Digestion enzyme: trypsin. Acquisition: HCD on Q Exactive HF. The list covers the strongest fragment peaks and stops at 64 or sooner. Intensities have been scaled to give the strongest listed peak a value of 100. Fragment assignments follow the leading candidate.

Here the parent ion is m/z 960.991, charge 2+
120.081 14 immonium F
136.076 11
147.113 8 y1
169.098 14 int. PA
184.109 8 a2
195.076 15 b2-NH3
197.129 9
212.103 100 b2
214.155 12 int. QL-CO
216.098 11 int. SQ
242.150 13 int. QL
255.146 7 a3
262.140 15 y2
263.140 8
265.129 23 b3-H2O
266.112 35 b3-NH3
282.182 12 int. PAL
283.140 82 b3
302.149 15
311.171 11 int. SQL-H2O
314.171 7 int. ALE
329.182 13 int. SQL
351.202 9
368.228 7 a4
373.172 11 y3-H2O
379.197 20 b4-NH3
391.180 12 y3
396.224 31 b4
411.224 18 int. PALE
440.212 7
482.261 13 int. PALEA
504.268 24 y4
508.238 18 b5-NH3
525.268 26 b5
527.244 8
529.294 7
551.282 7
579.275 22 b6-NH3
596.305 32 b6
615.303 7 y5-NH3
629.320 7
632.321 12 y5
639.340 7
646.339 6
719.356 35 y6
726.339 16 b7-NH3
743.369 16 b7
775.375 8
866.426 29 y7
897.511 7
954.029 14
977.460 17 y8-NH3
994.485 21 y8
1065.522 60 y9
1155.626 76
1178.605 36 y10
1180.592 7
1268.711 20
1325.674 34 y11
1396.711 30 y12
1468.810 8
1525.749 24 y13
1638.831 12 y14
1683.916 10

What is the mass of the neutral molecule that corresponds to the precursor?
The neutral mass is 1919.967 Da, from (m/z − 1.00728) × 2.

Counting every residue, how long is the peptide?
Number of residues: 17.

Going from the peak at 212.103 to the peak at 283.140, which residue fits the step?
That is a gap of 71.037, so it matches alanine (A) (residue mass 71.037).

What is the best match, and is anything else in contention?
NPALEAFLAQFSQLEDK, probability 99%

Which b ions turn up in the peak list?
b2, b3, b4, b5, b6 and b7.

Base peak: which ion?
The signal at m/z 212.103 is annotated b2: the first 2 residues (NP), charge 1+.

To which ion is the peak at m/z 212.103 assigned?
The ion observed at m/z 212.103 is b2. It represents the first 2 residues (NP), charge 1+.

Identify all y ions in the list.
y1, y2, y3, y4, y5, y6, y7, y8, y9, y10, y11, y12, y13 and y14.